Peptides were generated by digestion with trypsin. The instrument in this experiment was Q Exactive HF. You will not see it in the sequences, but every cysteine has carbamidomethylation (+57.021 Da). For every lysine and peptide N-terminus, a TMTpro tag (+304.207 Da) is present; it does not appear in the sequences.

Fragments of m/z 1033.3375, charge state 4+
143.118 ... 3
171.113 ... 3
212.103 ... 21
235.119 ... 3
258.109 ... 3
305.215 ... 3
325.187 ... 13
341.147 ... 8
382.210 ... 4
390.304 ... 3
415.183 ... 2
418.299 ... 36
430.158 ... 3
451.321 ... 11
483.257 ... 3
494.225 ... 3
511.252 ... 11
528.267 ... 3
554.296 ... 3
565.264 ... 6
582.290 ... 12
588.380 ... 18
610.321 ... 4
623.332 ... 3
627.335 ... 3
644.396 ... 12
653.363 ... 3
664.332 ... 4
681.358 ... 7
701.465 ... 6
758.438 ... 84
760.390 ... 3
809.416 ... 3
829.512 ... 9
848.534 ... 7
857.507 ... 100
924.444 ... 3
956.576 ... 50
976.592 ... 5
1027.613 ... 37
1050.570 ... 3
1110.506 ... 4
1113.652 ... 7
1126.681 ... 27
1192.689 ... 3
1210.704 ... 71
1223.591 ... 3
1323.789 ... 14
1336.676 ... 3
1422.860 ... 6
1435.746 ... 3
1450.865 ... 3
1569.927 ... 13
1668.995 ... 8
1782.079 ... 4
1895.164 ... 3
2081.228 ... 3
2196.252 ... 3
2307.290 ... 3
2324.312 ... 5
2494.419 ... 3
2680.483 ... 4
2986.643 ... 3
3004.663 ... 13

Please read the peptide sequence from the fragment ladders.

Precursor m/z = 1033.3375, charge = 4+, neutral mass = 4129.321 Da.

y ions, from the C-terminus, starting at water plus a proton (19.018):
y1 451.321: +432.303 = K(+304.21)
y2 588.380: +137.059 = H
y3 701.465: +113.085 = L/I
y4 848.534: +147.069 = F
y5 976.592: +128.058 = Q
y6 1113.652: +137.060 = H
y7 1210.704: +97.052 = P
y8 1323.789: +113.085 = L/I
y9 1422.860: +99.071 = V
y10 1569.927: +147.067 = F
y11 1668.995: +99.068 = V
y12 1782.079: +113.084 = L/I
y13 1895.164: +113.085 = L/I
y? 2081.228: +186.064 = a mass that would fit W, or A + D, or E + G
y? 2196.252: +115.024 = D
y? 2324.312: +128.060 = Q
y? 2494.419: +170.107 = a mass that would fit A + V, or G + L/I
y? 2680.483: +186.064 = a mass that would fit W, or A + D, or E + G
y? 3004.663: +324.180 = a gap that this step does not resolve
From: last y ion; to: whole peptide (MH+); difference: 1125.67 = a gap that this step does not resolve

The b ions, taken from the N-terminus, build up from a proton (1.007):
b1 418.299: +417.292 = L/I with the terminal +304.21
b3 644.396: +226.097 = a mass that would fit E + P
b4 758.438: +114.042 = N
b5 857.507: +99.069 = V
b6 956.576: +99.069 = V
b7 1027.613: +71.037 = A
b8 1126.681: +99.068 = V
b? 1450.865: +324.184 = a gap that this step does not resolve

Sequence with mass gaps: L[226.097]NVVAV[324.184][186.064][170.107]QD[186.064]LLVFVLPHQFLHK. Leu and Ile weigh the same, so both are written L.

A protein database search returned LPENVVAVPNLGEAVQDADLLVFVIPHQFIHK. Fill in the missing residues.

Gap 226.097 -> PE (226.095)
Gap 324.184 -> PNL (324.180)
Gap 186.064 -> GE (186.064)
Gap 170.107 -> AV (170.106)
Gap 186.064 -> AD (186.064)
Its calculated mass is 4129.323 Da, and the precursor gives 4129.321.

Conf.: firm, 99%
Fragment matches: 143.118 is internal-VA-CO, 171.113 is internal-VA, 212.103 is internal-PN, 235.119 is internal-PH, 258.109 is internal-GEA, 305.215 is whole tag, 325.187 is internal-PNL, 341.147 is internal-PEN, 382.210 is internal-AVPN, 390.304 is a1, 415.183 is internal-DADL, 418.299 is b1, 430.158 is internal-QDAD, 451.321 is y1, 511.252 is internal-PNLGE, 582.290 is internal-PNLGEA, 588.380 is y2, 610.321 is internal-PENVVA, 623.332 is internal-PHQFI, 644.396 is b3, 701.465 is y3, 758.438 is b4, 760.390 is internal-PHQFIH, 829.512 is a5, 848.534 is y4, 857.507 is b5, 956.576 is b6, 976.592 is y5, 1027.613 is b7, 1113.652 is y6, 1126.681 is b8, 1210.704 is y7, 1323.789 is y8, 1422.860 is y9, 1450.865 is b11, 1569.927 is y10, 1668.995 is y11, 1782.079 is y12, 1895.164 is y13, 2081.228 is y15, 2196.252 is y16, 2307.290 is y17-NH3, 2324.312 is y17, 2494.419 is y19, 2680.483 is y21, 2986.643 is y24-H2O, 3004.663 is y24